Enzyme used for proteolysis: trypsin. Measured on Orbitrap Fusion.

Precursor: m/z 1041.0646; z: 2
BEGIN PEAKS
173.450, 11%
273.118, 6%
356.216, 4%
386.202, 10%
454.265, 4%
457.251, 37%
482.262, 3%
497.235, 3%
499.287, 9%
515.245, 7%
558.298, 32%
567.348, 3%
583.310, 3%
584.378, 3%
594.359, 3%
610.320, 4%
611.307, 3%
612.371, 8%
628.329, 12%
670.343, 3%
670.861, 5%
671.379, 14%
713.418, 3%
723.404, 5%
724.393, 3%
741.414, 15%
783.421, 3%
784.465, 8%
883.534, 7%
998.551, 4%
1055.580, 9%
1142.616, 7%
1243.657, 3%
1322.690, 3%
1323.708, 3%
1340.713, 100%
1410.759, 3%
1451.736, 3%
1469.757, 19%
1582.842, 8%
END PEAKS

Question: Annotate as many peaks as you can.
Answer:
457.251,y4+
558.298,y5+
671.379,y6+
784.465,y7+
883.534,y8+
998.551,y9+
1055.580,y10+
1142.616,y11+
1243.657,y12+
1340.713,y13+
670.861,y13++
1469.757,y14+
1582.842,y15+
499.287,b5+
612.371,b6+
741.414,b7+
1322.690,y13-H2O+
1451.736,y14-H2O+
482.262,b5-NH3+
594.359,b6-H2O+
723.404,b7-H2O+
724.393,b7-NH3+
584.378,a6+
713.418,a7+
273.118,internal SGQ
386.202,internal LSGQ

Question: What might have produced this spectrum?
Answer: ILSGQLEPTSGDVIITPGQR (0.99)

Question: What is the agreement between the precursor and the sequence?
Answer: The calculated value is m/z 1041.0655, and the resulting error is -0.9 ppm.